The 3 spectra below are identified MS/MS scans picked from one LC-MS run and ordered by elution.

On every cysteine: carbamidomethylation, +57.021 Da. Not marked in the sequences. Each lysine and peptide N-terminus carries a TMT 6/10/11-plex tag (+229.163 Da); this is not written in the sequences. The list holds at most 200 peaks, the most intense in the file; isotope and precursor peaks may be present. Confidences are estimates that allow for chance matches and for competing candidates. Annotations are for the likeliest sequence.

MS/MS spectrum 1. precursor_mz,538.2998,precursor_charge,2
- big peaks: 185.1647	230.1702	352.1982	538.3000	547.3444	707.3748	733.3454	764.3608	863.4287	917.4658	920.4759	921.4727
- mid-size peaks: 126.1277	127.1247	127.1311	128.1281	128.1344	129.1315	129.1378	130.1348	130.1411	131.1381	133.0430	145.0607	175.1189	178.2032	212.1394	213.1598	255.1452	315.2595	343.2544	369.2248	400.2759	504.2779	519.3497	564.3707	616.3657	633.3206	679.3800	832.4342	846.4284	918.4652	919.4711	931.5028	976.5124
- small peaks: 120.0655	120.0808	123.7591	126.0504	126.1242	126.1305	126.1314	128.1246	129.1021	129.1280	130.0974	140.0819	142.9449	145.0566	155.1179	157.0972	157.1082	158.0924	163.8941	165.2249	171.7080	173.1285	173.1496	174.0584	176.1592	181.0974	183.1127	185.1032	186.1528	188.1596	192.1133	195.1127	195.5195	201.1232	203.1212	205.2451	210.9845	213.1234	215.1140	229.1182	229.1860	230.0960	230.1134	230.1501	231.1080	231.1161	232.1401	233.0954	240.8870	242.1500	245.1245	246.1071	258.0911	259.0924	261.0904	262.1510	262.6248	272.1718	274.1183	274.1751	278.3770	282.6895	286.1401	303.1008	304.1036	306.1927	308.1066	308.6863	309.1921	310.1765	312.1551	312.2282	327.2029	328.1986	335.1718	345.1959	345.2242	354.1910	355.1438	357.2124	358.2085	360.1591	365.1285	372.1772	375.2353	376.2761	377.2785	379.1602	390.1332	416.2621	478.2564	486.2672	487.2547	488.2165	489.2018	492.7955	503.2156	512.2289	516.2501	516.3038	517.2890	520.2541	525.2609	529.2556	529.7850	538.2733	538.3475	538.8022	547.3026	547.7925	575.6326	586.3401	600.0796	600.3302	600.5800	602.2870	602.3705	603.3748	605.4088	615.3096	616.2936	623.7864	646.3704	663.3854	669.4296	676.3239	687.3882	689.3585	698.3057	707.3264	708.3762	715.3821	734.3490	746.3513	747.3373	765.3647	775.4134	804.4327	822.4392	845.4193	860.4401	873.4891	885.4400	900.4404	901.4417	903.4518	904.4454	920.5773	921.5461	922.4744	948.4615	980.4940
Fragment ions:
mz,ion
120.0808,imm F
126.1242,tag reporter
126.1277,tag reporter
126.1305,tag reporter
126.1314,tag reporter
127.1247,tag reporter
127.1311,tag reporter
128.1246,tag reporter
128.1281,tag reporter
128.1344,tag reporter
129.1280,tag reporter
129.1315,tag reporter
129.1378,tag reporter
130.1348,tag reporter
130.1411,tag reporter
131.1381,tag reporter
133.0430,imm C(cam)
157.1082,y1-H2O
158.0924,y1-NH3
175.1189,y1
230.1702,cleaved tag
255.1452,y2-NH3
272.1718,y2
315.2595,a1
343.2544,b1
352.1982,y3-NH3
355.1438,int. CPP
365.1285,int. GFC
369.2248,y3
400.2759,b2
512.2289,y4-NH3
519.3497,a3
529.2556,y4
529.7850,parent-NH3++
538.3000,parent++
538.8022,parent++ isotope
547.3444,b3
676.3239,y5
679.3800,a4
689.3585,b4-H2O
707.3748,b4
708.3762,b4 isotope
733.3454,y6
734.3490,y6 isotope
804.4327,b5
First choice: IGFCPPR, 0.99
Precursor mass error: +0.3 ppm
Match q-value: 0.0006
From protein: Arsenite methyltransferase (As3mt, Q91WU5)
Taxon: Mus musculus
Measured neutral mass: 1074.585 Da

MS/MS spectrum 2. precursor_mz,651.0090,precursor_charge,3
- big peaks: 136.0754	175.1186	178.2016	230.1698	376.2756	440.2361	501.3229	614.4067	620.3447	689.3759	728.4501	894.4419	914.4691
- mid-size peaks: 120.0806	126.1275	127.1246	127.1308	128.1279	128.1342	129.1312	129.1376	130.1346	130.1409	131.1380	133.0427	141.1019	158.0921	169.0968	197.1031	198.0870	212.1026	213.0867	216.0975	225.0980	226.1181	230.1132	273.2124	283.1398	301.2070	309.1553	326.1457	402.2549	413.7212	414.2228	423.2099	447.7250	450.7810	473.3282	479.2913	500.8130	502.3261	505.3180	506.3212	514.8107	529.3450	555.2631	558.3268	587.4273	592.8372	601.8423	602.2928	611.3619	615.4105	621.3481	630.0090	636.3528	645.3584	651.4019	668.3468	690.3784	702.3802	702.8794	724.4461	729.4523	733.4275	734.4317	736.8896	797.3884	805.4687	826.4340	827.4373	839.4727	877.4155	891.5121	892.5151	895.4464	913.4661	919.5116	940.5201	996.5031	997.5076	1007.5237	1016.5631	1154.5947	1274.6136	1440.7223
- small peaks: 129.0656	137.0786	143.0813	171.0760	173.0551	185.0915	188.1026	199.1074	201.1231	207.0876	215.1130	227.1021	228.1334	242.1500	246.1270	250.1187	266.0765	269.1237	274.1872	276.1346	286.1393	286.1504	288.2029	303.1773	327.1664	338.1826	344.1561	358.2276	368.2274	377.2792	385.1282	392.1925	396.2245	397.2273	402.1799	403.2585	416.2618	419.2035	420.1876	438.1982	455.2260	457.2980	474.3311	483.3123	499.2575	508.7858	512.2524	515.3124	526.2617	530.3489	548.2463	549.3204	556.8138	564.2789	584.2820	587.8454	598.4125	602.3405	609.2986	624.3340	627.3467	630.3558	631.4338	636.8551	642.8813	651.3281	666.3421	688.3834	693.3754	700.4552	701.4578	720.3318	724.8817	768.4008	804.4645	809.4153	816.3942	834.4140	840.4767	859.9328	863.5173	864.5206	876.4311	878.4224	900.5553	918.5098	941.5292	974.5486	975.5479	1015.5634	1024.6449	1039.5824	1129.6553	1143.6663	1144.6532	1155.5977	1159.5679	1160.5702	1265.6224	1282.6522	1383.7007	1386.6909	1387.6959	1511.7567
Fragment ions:
mz,ion
126.1275,tag reporter
127.1246,tag reporter
127.1308,tag reporter
128.1279,tag reporter
128.1342,tag reporter
129.1312,tag reporter
129.1376,tag reporter
130.1346,tag reporter
130.1409,tag reporter
131.1380,tag reporter
133.0427,imm C(cam)
136.0754,imm Y
137.0786,imm Y isotope
158.0921,y1-NH3
175.1186,y1
230.1698,cleaved tag
273.2124,a1
288.2029,y2
301.2070,b1
385.1282,int. SHC
402.1799,int. CIQ
402.2549,b2
403.2585,b2 isotope
413.7212,y6++
414.2228,y6++ isotope
416.2618,y3
473.3282,a3
474.3311,a3 isotope
483.3123,b3-H2O
501.3229,b3
502.3261,b3 isotope
529.3450,y4
530.3489,y4 isotope
614.4067,b4
615.4105,b4 isotope
689.3759,y5
690.3784,y5 isotope
700.4552,a5
701.4578,a5 isotope
728.4501,b5
729.4523,b5 isotope
809.4153,y6-NH3
826.4340,y6
827.4373,y6 isotope
863.5173,a6
891.5121,b6
892.5151,b6 isotope
913.4661,y7
914.4691,y7 isotope
974.5486,b7-CH4SO
975.5479,b7-CH4SO isotope
996.5031,y8-CH4SO
997.5076,y8-CH4SO isotope
1159.5679,y9-CH4SO
1160.5702,y9-CH4SO isotope
1386.6909,y11-CH4SO
1387.6959,y11-CH4SO isotope
First choice: ATVLNYM[+15.9949]SHCIQIR, 0.99
Precursor mass error: +1.7 ppm
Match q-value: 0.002
From protein: Pregnancy zone protein (Pzp, Q61838)
Taxon: Mus musculus
Measured neutral mass: 1950.005 Da

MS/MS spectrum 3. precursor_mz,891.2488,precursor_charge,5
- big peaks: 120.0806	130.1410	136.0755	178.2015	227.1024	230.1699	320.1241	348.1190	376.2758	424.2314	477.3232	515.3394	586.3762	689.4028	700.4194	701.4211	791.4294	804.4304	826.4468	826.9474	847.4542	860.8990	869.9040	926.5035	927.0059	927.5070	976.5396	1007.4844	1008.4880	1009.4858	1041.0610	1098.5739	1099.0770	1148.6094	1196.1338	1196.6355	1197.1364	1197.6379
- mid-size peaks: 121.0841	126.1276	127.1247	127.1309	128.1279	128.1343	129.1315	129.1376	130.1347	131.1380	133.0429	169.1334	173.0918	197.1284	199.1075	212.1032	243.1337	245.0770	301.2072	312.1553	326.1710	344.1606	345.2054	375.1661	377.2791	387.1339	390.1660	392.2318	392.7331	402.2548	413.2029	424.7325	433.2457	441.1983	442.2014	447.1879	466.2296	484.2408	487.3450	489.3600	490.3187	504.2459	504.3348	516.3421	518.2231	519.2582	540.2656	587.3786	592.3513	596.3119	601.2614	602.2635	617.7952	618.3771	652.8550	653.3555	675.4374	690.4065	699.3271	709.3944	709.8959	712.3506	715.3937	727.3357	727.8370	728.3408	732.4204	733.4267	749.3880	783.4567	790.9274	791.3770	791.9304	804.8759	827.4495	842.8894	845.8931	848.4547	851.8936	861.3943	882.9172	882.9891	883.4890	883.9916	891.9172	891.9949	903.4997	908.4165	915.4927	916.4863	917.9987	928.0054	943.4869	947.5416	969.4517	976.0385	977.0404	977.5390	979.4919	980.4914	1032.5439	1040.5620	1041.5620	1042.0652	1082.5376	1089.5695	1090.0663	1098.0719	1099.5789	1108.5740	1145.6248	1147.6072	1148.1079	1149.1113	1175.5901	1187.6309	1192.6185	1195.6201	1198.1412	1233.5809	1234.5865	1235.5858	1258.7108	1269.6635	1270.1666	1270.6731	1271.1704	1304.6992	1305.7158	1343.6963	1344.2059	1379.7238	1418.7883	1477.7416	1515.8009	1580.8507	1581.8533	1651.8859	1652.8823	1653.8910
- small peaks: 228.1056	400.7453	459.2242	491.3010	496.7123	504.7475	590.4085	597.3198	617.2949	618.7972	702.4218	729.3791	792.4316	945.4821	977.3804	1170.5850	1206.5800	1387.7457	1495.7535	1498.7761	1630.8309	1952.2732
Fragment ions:
mz,ion
120.0806,imm F
121.0841,imm F isotope
126.1276,tag reporter
127.1247,tag reporter
127.1309,tag reporter
128.1279,tag reporter
128.1343,tag reporter
129.1315,tag reporter
129.1376,tag reporter
130.1347,tag reporter
130.1410,tag reporter
131.1380,tag reporter
133.0429,imm C(cam)
136.0755,imm Y
230.1699,cleaved tag
301.2072,b1
312.1553,int. PVD
376.2758,y1
377.2791,y1 isotope
387.1339,int. CPE
390.1660,int. PEY
402.2548,b2
441.1983,int. PVDE
442.2014,int. PVDE isotope
447.1879,int. PEYG
459.2242,int. FPVD
487.3450,a3
491.3010,y2
515.3394,b3
516.3421,b3 isotope
518.2231,int. PEYGA
540.2656,int. PVDEV
586.3762,b4
587.3786,b4 isotope
596.3119,y8++
652.8550,y9++
653.3555,y9++ isotope
700.4194,b5
701.4211,b5 isotope
702.4218,b5 2nd isotope
709.3944,y10++
709.8959,y10++ isotope
749.3880,y4
783.4567,b6-CH4SO
790.9274,y11++
791.4294,y11++ isotope
791.9304,y11++ 2nd isotope
792.4316,y11++ 3rd isotope
826.4468,y12++
826.9474,y12++ isotope
827.4495,y12++ 2nd isotope
847.4542,b6
848.4547,b6 isotope
882.9891,y13++
883.4890,y13++ isotope
883.9916,y13++ 2nd isotope
917.9987,y14-NH3++
926.5035,y14++
927.0059,y14++ isotope
927.5070,y14++ 2nd isotope
928.0054,y14++ 3rd isotope
943.4869,b7-CH4SO
945.4821,y6-NH3
976.0385,y15++
976.5396,y15++ isotope
977.0404,y15++ 2nd isotope
977.5390,y15++ 3rd isotope
979.4919,a7
980.4914,a7 isotope
1007.4844,b7
1008.4880,b7 isotope
1009.4858,b7 2nd isotope
1040.5620,y16++
1089.5695,y17-NH3++
1090.0663,y17-NH3++ isotope
1098.0719,y17++
1098.5739,y17++ isotope
1099.0770,y17++ 2nd isotope
1099.5789,y17++ 3rd isotope
1147.6072,y18++
1148.1079,y18++ isotope
1148.6094,y18++ 2nd isotope
1149.1113,y18++ 3rd isotope
1187.6309,y19-NH3++
1196.1338,y19++
1196.6355,y19++ isotope
1197.1364,y19++ 2nd isotope
1197.6379,y19++ 3rd isotope
1233.5809,b9
1234.5865,b9 isotope
1235.5858,b9 2nd isotope
1269.6635,y20++
1270.1666,y20++ isotope
1270.6731,y20++ 2nd isotope
1271.1704,y20++ 3rd isotope
1304.6992,y9
1580.8507,y11
1581.8533,y11 isotope
1651.8859,y12
1652.8823,y12 isotope
1653.8910,y12 2nd isotope
First choice: ATIANM[+15.9949]CPEYGATAAFFPVDEVSIAYLLQTGREEDK, 0.99
Precursor mass error: +0.1 ppm
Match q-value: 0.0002
From protein: Cytoplasmic aconitate hydratase (Aco1, P28271)
Taxon: Mus musculus
Measured neutral mass: 4451.208 Da

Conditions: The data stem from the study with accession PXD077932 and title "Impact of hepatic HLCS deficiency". Sample organism: Mus musculus. Study of how liver-specific loss of the biotin ligase Hlcs, which removes all biotin-dependent carboxylation, changes the liver proteome. Livers of 24 h fasted Hlcs floxed mice injected with eGFP (control) or iCre virus were pooled in one TMT 10-plex set and fractionated into 24 fractions. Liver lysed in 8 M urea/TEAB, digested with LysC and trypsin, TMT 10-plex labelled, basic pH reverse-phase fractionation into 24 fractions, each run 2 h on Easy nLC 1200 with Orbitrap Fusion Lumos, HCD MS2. The protease used was trypsin. Which instrument and fragmentation? Orbitrap Fusion Lumos and HCD.